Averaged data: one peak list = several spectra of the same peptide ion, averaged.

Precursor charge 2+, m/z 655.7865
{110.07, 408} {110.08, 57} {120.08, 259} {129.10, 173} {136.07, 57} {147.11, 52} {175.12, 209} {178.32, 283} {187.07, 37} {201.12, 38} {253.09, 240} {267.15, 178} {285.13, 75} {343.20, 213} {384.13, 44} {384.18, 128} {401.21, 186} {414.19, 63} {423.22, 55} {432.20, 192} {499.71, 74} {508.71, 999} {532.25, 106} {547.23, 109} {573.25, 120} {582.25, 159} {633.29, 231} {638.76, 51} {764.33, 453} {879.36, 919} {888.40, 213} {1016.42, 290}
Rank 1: FFHDMTMPER (99%)
PTMs: none | Chemical formula: C58H83N15O16S2 | Intensity explained: 80% | Backbone bonds with an ion: 8 of 9 | Taxon: Escherichia coli | Stretches of unproven order: P8-E9
Peak assignments: 110.07 [immonium H]; 120.08 [immonium F]; 175.12 [y1]; 253.09 [HD internal]; 267.15 [a2]; 285.13 [FH internal]; 384.13 [HDM internal]; 384.18 [y3-NH3]; 401.21 [y3]; 414.19 [b3-H2O]; 432.20 [b3]; 499.71 [y8-H2O 2+]; 508.71 [y8 2+]; 532.25 [y4]; 547.23 [b4]; 582.25 [y9 2+]; 633.29 [y5]; 764.33 [y6]; 879.36 [y7]; 1016.42 [y8]

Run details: Derived from Escherichia coli. The fragmentation method was HCD.